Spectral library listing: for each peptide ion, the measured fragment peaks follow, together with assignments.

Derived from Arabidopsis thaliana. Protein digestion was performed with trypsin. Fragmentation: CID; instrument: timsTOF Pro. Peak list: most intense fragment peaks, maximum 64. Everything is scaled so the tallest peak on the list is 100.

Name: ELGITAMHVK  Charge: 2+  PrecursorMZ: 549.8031
215.136 2% [a2]
215.150 5%
225.125 2% [b2-H2O]
225.133 3%
243.139 3% [b2]
254.147 3%
269.109 3% [MH internal]
272.174 4%
300.171 3%
301.164 7%
340.149 8% [AMH internal]
343.200 3% [GITA internal]
343.696 8% [y6^2]
357.177 2%
367.236 7%
368.246 4%
383.245 34% [y3]
395.236 3% [b4-H2O]
396.174 3%
411.237 3%
413.191 2%
420.257 5%
439.207 3%
440.224 3%
441.201 19%
452.181 2%
454.238 2%
478.266 2%
479.269 4%
485.283 2% [y9^2]
496.277 5% [b5-H2O]
496.293 3%
512.260 9%
512.277 8%
514.283 9% [b5]
514.296 5%
514.311 3%
538.280 2%
540.229 2%
540.268 17%
540.284 11%
567.310 4% [b6-H2O]
583.312 4%
585.328 26% [b6]
586.351 2%
593.305 2%
611.310 14%
613.309 3%
668.368 3% [y6-H2O]
682.386 3%
686.373 100% [y6]
710.359 15%
710.380 21%
710.405 5%
768.416 2%
799.462 16% [y7]
800.448 4%
823.455 3%
839.473 2%
856.483 80% [y8]
857.449 4%
970.574 4%
979.553 7%
1080.609 12%
How sure: 99%

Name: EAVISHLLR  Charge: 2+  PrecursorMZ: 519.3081
293.182 3%
300.163 10% [b3]
308.167 5%
320.178 4%
345.813 6%
352.231 2%
366.206 5%
369.742 5% [y6^2]
383.198 5%
385.285 4%
387.199 5%
387.453 3%
394.752 4%
396.209 4%
401.295 4% [y3]
402.292 3%
409.269 4%
419.269 7% [y7^2]
420.268 8%
423.277 2%
437.221 3%
438.241 6%
451.276 2%
452.283 5%
454.793 1% [y8^2]
468.297 3%
500.277 7% [b5]
501.799 7%
509.771 1%
510.825 15%
510.841 10%
522.332 3%
522.357 2%
538.350 5% [y4]
538.362 17%
550.366 2%
581.402 5%
590.379 2%
609.370 3%
610.398 5%
620.330 3%
625.331 7%
625.390 100% [y5]
696.311 3%
698.358 8%
720.470 5% [y6-H2O]
738.480 45% [y6]
738.533 2%
739.465 10%
739.768 4%
749.446 3%
751.404 2%
752.393 2%
803.498 4%
819.544 3% [y7-H2O]
837.529 4% [y7]
837.563 3%
838.545 8%
847.493 3%
923.998 6%
1038.634 20%
How sure: 99%

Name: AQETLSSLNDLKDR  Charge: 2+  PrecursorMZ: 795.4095
298.182 3%
325.112 2%
329.149 6% [b3]
342.138 2%
412.183 7% [b4-H2O]
418.248 9% [y3]
427.228 4%
430.201 5% [b4]
435.230 3%
464.231 4%
481.186 3%
485.283 3%
498.261 6%
515.278 3% [y9-H2O^2]
525.259 4% [b5-H2O]
525.278 2%
526.285 7%
531.318 3% [y4]
532.337 3%
541.264 4%
572.788 3%
584.314 3%
585.305 3%
586.286 5%
612.292 5% [b6-H2O]
613.326 4%
616.304 3%
628.278 3%
631.853 6%
642.400 3%
646.369 3% [y5]
647.351 3%
663.299 3%
663.356 2%
668.338 4%
676.827 3%
681.327 3%
691.280 3%
695.878 16% [y12^2]
696.374 20% [y12^2 13C]
712.355 3%
724.865 3%
751.389 9% [y13-NH3^2]
751.461 3%
760.391 4% [y6]
760.413 8%
762.877 3%
763.917 2%
768.412 3%
768.905 4%
804.349 2%
847.553 2%
873.513 6%
960.546 4%
964.527 4%
1047.553 23% [y9]
1160.640 7% [y10]
1261.687 3% [y11]
1355.698 3%
1372.723 3% [y12-H2O]
1390.738 3% [y12]
1518.779 2% [y13]
1571.825 33%
1589.842 100%
How sure: 99%

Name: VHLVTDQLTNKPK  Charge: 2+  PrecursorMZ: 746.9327
220.115 2%
237.150 6%
241.186 3%
350.224 29% [b3]
350.236 18%
357.189 2%
378.229 2%
397.225 2%
411.210 2%
411.271 3%
442.199 2%
449.293 4% [b4]
450.315 3%
452.000 3%
462.945 2%
523.356 2%
529.912 3%
532.327 4% [b5-H2O]
550.358 3%
562.901 2%
565.347 2%
567.309 2%
572.339 2%
580.269 2%
599.327 2%
608.350 2%
629.367 6%
665.370 3% [b6]
674.885 2%
680.370 2%
680.892 4%
682.987 4%
684.001 2%
688.884 2% [y12-NH3^2]
697.384 5%
700.460 6%
703.401 3%
707.432 3%
739.427 3%
780.412 3%
794.412 2%
794.448 2%
801.421 3%
812.458 3%
828.506 10% [y7]
831.550 2%
840.458 3%
883.470 2%
906.520 3% [b8]
943.542 5% [y8]
964.530 2%
972.526 2%
1007.566 2% [b9]
1044.593 5% [y9]
1125.622 2%
1143.663 13% [y10]
1144.641 3%
1144.720 3%
1233.726 2%
1256.698 3%
1256.731 3% [y11]
1256.765 5%
1393.805 20% [y12]
1492.864 100% [precursor]
How sure: 99%

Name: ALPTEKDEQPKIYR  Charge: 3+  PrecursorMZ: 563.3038
243.139 6%
303.150 4%
339.200 6%
351.173 4%
380.212 6%
395.096 5%
396.266 5%
414.247 5%
414.694 5%
419.210 6%
426.260 7%
442.265 6%
442.646 4%
451.275 4% [y3]
456.255 5%
458.205 6%
467.266 5% [y7^2]
469.918 4%
475.930 5%
477.134 5%
488.607 4%
489.232 5%
502.608 26%
507.270 5%
511.311 4%
521.791 4%
522.285 5%
524.780 7% [y8^2]
525.784 8%
539.960 11%
542.929 4%
544.800 7%
548.292 4%
554.833 7%
555.758 8%
582.284 6%
638.307 4%
646.336 7%
653.358 12% [y10^2]
654.839 5%
675.415 23%
675.855 4% [b12^2]
676.855 7%
681.862 4%
694.872 9% [y11-H2O^2]
696.889 4%
701.321 5%
704.402 25%
713.480 4%
796.442 5%
804.486 5% [y6]
804.520 6%
877.388 5%
933.503 6% [y7]
967.478 4%
1048.590 5%
1126.635 37%
1176.648 19% [y9]
1405.744 25%
1416.737 13%
1485.781 33% [y12-H2O]
1503.757 10%
1503.794 40% [y12]
1503.809 100%
How sure: 99%